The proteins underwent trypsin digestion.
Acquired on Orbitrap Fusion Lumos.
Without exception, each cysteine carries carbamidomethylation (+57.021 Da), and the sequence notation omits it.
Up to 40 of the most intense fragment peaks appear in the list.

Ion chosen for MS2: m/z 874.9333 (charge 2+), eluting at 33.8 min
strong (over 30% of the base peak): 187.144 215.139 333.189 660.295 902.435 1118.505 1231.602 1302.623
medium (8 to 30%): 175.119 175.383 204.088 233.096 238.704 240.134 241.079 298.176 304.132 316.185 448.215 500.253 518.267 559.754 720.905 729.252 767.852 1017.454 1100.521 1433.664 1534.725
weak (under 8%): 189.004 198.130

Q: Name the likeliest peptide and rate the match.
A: {"TLTMAITDGGKPDN(deam)TGR": "near certain, 99%"}

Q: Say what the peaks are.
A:
1118.505  y11
902.435  y9
660.295  y6
187.144  a2
1231.602  y12
333.189  y3
215.139  b2
1302.623  y13
1017.454  y10
500.253  b5-H2O
298.176  b3-H2O
316.185  b3
304.132  int TMA
175.119  y1
1534.725  y15
233.096  int TM
767.852  y15(2+)
1433.664  y14
448.215  y4
559.754  y11(2+)
518.267  b5